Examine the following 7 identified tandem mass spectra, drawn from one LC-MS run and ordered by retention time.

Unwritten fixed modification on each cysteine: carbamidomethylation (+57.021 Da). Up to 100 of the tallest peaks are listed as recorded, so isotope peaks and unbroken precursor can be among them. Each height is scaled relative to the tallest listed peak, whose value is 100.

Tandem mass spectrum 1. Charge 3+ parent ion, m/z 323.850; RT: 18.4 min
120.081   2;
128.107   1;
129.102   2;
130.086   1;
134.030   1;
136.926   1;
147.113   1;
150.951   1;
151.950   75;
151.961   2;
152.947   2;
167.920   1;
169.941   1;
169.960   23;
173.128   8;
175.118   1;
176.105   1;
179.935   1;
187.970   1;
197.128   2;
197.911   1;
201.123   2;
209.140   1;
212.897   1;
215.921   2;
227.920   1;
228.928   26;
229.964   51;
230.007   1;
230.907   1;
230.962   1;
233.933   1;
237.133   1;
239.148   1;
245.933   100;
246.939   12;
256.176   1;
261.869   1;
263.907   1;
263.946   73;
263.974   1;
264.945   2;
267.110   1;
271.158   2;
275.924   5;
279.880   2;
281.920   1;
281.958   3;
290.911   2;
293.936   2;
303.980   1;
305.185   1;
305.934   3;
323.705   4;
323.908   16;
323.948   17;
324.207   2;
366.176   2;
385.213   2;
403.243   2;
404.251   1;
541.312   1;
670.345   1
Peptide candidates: {"SIVEHVASK": "90%"}
Formula: C42H72N12O14
Explained intensity: 4%
Bond coverage: 5 of 8
Taxon: Homo sapiens
Peaks accounted for:
147.11: y(1)+
305.19: y(3)+
541.31: y(5)+
271.16: y(5)++
670.35: y(6)+
385.21: y(7)++
201.12: b(2)+
129.10: y(1)-H2O+
130.09: y(1)-NH3+
173.13: a(2)+

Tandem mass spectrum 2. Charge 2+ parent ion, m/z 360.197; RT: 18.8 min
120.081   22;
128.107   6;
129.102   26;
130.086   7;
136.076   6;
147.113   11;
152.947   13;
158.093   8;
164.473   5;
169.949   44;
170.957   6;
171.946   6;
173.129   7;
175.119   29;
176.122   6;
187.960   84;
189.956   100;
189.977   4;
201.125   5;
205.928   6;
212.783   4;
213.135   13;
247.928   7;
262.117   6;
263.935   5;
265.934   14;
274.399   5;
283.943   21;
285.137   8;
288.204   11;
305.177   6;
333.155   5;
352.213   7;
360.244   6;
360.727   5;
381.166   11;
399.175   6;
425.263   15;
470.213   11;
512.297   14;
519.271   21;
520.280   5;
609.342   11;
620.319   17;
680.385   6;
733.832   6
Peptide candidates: {"VTGMGVR": "90%"}
Formula: C29H54N10O9S
Explained intensity: 14%
Bond coverage: 3 of 6
Taxon: Homo sapiens
Peaks accounted for:
175.12: y(1)+
519.27: y(5)+
620.32: y(6)+
201.13: b(2)+
158.09: y(1)-NH3+
173.13: a(2)+
176.12: y(1)+ iso1
Further peaks fit a co-eluting peptide: HFNAPSHIR, charge 3, m/z 360.19; its peaks: b(2)+ 285.14, y(2)+ 288.20, b(3)+ 399.18, y(3)+ 425.26, b(4)+ 470.21, y(4)+ 512.30, y(6)+ 680.39

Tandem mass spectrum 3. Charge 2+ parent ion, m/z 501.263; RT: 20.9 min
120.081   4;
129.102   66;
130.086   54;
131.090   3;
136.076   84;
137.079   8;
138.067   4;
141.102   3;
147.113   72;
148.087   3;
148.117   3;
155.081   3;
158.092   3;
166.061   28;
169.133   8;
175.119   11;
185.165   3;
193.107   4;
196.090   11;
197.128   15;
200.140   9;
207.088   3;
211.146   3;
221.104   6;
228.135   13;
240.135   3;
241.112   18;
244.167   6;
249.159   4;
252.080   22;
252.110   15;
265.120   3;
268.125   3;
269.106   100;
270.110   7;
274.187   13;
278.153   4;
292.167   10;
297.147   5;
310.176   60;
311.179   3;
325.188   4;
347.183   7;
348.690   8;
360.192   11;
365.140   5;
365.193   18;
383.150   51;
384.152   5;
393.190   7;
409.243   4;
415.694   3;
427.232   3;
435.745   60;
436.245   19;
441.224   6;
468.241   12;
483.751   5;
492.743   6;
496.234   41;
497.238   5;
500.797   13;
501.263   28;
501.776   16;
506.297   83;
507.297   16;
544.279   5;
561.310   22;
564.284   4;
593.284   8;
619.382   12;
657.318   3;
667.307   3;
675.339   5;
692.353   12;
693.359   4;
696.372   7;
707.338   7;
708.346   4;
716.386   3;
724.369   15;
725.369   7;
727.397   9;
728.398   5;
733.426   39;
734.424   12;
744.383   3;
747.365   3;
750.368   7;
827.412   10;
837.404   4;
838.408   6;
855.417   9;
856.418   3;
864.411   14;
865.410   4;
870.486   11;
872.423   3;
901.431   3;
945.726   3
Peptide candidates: {"MHNIPVYK": "90%"}
Formula: C46H72N12O11S
Explained intensity: 74%
Bond coverage: 7 of 7
Taxon: Homo sapiens
Peaks accounted for:
147.11: y(1)+
310.18: y(2)+
409.24: y(3)+
506.30: y(4)+
619.38: y(5)+
733.43: y(6)+
870.49: y(7)+
435.75: y(7)++
269.11: b(2)+
383.15: b(3)+
496.23: b(4)+
593.28: b(5)+
297.15: b(5)++
692.35: b(6)+
855.42: b(7)+
129.10: y(1)-H2O+
130.09: y(1)-NH3+
292.17: y(2)-H2O+
427.23: y(7)-NH3++
365.14: b(3)-H2O+
837.40: b(7)-H2O+
241.11: a(2)+
468.24: a(4)+
501.26: p++
169.13: int. PV-CO
197.13: int. PV
200.14: int. NI-CO
211.15: int. IP
228.14: int. NI
252.11: int. HN
325.19: int. NIP
360.19: int. PVY
365.19: int. HNI
136.08: Imm-Y
131.09: y(1)-NH3+ iso1
137.08: Imm-Y iso1
148.12: y(1)+ iso1
270.11: b(2)+ iso1
311.18: y(2)+ iso1
384.15: b(3)+ iso1
436.25: y(7)++ iso1
497.24: b(4)+ iso1
507.30: y(4)+ iso1
693.36: b(6)+ iso1
734.42: y(6)+ iso1
856.42: b(7)+ iso1

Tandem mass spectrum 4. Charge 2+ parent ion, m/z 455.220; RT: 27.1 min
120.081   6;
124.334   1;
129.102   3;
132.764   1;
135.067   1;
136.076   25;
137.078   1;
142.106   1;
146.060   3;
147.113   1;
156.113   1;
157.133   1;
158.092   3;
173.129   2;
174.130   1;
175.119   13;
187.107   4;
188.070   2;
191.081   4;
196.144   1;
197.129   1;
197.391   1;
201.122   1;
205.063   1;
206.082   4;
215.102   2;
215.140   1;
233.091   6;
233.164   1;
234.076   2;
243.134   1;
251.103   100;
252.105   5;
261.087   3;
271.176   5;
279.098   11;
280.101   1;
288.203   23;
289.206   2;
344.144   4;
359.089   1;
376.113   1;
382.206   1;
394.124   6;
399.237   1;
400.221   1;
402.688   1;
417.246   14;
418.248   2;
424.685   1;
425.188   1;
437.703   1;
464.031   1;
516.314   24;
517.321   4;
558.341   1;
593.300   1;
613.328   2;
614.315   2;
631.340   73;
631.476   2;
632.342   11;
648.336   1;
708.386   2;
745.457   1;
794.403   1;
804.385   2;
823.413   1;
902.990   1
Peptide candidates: {"DYDVEIR": "99%"}
Formula: C39H60N10O15
Explained intensity: 85%
Bond coverage: 6 of 6
Taxon: Homo sapiens
Peaks accounted for:
175.12: y(1)+
288.20: y(2)+
417.25: y(3)+
516.31: y(4)+
631.34: y(5)+
794.40: y(6)+
279.10: b(2)+
394.12: b(3)+
158.09: y(1)-NH3+
271.18: y(2)-NH3+
399.24: y(3)-H2O+
400.22: y(3)-NH3+
613.33: y(5)-H2O+
614.32: y(5)-NH3+
261.09: b(2)-H2O+
376.11: b(3)-H2O+
251.10: a(2)+
187.11: int. DV-CO
215.10: int. DV
215.14: int. EI-CO
243.13: int. EI
344.14: int. DVE
136.08: Imm-Y
137.08: Imm-Y iso1
252.11: a(2)+ iso1
280.10: b(2)+ iso1
289.21: y(2)+ iso1
418.25: y(3)+ iso1
517.32: y(4)+ iso1
632.34: y(5)+ iso1

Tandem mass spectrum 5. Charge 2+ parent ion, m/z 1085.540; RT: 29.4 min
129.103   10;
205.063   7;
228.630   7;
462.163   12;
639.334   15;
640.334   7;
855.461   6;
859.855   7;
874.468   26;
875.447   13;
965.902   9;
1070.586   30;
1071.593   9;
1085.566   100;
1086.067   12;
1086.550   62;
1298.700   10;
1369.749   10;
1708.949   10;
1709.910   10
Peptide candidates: {"M(ox)GGEAPELALDPVPQDASTKK": "90%"}
Formula: C92H152N24O34S
Explained intensity: 39%
Bond coverage: 6 of 20
Taxon: Homo sapiens
Peaks accounted for:
874.47: y(8)+
1070.59: y(10)+
1298.70: y(12)+
1369.75: y(13)+
1708.95: y(16)+
205.06: b(2)+
462.16: b(5)+
129.10: y(1)-H2O+
639.33: int. PELALD
640.33: int. PELALD iso1
1071.59: y(10)+ iso1

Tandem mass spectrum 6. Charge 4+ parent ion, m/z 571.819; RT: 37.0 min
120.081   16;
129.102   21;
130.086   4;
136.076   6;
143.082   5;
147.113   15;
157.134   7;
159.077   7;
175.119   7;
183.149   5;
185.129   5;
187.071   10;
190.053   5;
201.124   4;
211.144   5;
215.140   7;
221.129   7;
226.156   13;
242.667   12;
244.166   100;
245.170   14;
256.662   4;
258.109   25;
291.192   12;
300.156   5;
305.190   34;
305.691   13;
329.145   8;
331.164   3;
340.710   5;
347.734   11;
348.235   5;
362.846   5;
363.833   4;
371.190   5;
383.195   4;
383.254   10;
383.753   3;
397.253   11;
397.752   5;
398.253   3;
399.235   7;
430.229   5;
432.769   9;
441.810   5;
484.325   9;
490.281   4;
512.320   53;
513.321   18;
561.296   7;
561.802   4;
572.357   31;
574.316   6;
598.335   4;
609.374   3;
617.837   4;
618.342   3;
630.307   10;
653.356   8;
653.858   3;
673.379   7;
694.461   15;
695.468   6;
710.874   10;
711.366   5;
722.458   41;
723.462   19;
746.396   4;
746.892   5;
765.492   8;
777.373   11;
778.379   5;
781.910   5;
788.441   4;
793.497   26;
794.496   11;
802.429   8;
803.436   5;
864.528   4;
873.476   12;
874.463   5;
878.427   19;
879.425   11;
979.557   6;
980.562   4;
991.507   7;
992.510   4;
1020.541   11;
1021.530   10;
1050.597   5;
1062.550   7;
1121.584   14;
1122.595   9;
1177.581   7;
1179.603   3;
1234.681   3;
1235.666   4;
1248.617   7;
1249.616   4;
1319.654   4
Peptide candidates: {"LRELPLAADALTFAEVSKDPK": "99%"}
Formula: C103H170N26O32
Explained intensity: 72%
Bond coverage: 16 of 20
Taxon: Homo sapiens
Peaks accounted for:
147.11: y(1)+
244.17: y(2)+
574.32: y(5)+
673.38: y(6)+
802.43: y(7)+
873.48: y(8)+
1020.54: y(9)+
1121.58: y(10)+
561.30: y(10)++
1234.68: y(11)+
617.84: y(11)++
653.36: y(12)++
710.87: y(13)++
746.40: y(14)++
781.91: y(15)++
399.24: b(3)+
512.32: b(4)+
256.66: b(4)++
609.37: b(5)+
305.19: b(5)++
722.46: b(6)+
793.50: b(7)+
397.25: b(7)++
864.53: b(8)+
432.77: b(8)++
979.56: b(9)+
490.28: b(9)++
1050.60: b(10)+
129.10: y(1)-H2O+
130.09: y(1)-NH3+
226.16: y(2)-H2O+
484.33: a(4)+
694.46: a(6)+
143.08: int. AA
157.13: int. LA-CO
159.08: int. AD-CO
183.15: int. LP-CO
185.13: int. LA
187.07: int. AD
211.14: int. LP
215.14: int. LT
258.11: int. AAD
300.16: int. DAL
329.15: int. AADA
331.16: int. SKD
371.19: int. LAAD
430.23: int. VSKD
120.08: Imm-F
245.17: y(2)+ iso1
305.69: b(5)++ iso1
397.75: b(7)++ iso1
398.25: b(7)++ iso2
513.32: b(4)+ iso1
561.80: y(10)++ iso1
618.34: y(11)++ iso1
653.86: y(12)++ iso1
695.47: a(6)+ iso1
723.46: b(6)+ iso1
746.89: y(14)++ iso1
794.50: b(7)+ iso1
803.44: y(7)+ iso1
980.56: b(9)+ iso1
1122.60: y(10)+ iso1

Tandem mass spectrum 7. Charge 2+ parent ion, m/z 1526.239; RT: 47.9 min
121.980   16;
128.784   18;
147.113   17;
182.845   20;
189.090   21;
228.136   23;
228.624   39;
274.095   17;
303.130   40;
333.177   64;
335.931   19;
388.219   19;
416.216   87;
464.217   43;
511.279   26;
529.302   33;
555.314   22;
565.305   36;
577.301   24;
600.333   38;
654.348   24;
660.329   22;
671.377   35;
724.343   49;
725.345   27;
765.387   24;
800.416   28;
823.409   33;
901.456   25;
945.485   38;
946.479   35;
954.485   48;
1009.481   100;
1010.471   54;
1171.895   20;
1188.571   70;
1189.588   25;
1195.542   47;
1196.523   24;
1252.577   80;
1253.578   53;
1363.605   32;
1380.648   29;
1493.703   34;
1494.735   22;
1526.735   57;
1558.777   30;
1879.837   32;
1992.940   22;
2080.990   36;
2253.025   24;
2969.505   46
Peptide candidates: {"STNLLAAETASLEEQLQGWGEVM(ox)LMADK": "99%"}
Formula: C130H211N33O47S2
Explained intensity: 67%
Bond coverage: 21 of 27
Taxon: Homo sapiens
Peaks accounted for:
147.11: y(1)+
333.18: y(3)+
464.22: y(4)+
577.30: y(5)+
724.34: y(6)+
823.41: y(7)+
1009.48: y(9)+
1195.54: y(10)+
1252.58: y(11)+
1380.65: y(12)+
1493.70: y(13)+
1879.84: y(16)+
1992.94: y(17)+
189.09: b(2)+
303.13: b(3)+
416.22: b(4)+
529.30: b(5)+
600.33: b(6)+
671.38: b(7)+
800.42: b(8)+
901.46: b(9)+
1558.78: b(15)+
1188.57: y(11)-CH4SO+
1363.61: y(12)-NH3+
511.28: b(5)-H2O+
654.35: b(7)-NH3+
954.49: b(10)-H2O+
388.22: a(4)+
228.14: int. NL
725.35: y(6)+ iso1
1253.58: y(11)+ iso1

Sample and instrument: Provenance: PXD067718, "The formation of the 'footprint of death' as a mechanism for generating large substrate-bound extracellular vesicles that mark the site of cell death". Species: Homo sapiens. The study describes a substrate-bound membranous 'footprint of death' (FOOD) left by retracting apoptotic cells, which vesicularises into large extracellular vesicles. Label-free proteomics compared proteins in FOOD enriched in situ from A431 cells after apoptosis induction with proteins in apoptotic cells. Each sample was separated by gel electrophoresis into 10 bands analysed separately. A431 cells treated with ABT-737 plus S63845; FOOD enriched in situ by PBS washes and trypsin/EDTA, lysed; SDS-PAGE, 10 bands per lane, in-gel trypsin digestion; nano-LC C18, Orbitrap Eclipse, positive DDA, HCD. Sample conditions: strain: A431; treatment: BH3-mimetic cocktail (ABT-737 plus S63845); dose: 2.5 µM ABT-737, 0.5 µM S63845. Digestion of the proteins employed trypsin. Instrument: Orbitrap Eclipse; fragmentation: HCD.